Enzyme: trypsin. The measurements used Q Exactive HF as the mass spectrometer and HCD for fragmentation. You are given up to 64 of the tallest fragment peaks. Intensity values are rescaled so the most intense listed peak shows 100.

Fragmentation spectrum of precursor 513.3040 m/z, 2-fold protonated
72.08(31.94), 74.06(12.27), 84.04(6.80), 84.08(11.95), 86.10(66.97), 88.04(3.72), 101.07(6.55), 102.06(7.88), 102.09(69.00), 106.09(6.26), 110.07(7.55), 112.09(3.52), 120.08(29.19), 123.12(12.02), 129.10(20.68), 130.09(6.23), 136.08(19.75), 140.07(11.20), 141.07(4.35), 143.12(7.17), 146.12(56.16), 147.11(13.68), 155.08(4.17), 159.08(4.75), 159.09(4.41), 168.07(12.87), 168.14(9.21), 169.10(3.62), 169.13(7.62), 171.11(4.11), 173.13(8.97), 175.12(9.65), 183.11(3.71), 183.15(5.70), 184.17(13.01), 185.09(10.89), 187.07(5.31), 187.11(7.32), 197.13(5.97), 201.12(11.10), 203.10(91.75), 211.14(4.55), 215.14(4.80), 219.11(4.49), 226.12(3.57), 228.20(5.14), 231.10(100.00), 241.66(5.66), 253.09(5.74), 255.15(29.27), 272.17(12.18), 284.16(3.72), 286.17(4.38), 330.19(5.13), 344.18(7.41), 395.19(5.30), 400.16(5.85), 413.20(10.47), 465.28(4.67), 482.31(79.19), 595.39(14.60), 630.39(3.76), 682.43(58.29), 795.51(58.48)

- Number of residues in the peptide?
  A total of 9 residues.

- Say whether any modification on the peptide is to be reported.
  None to report.

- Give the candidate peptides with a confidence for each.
  TELSLPLPR (confidence 0.99)

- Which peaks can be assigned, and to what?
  [(74.06, "a1"), (84.04, "imm. E-18"), (86.10, "imm. L/I"), (102.06, "imm. E"), (112.09, "imm. R-17"), (173.13, "int. LS-28"), (175.12, "y1"), (183.11, "int. LS-18"), (183.15, "int. LP-28"), (201.12, "int. LS"), (203.10, "a2"), (211.14, "int. LP"), (231.10, "b2"), (241.66, "y4^2"), (255.15, "y2-17"), (272.17, "y2"), (344.18, "b3"), (413.20, "b4-18"), (465.28, "y4-17"), (482.31, "y4"), (595.39, "y5"), (682.43, "y6"), (795.51, "y7")]

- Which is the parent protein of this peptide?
  ATP-dependent RNA helicase (CELE_F55F8.2, P91340, Caenorhabditis elegans), residues 648 to 656.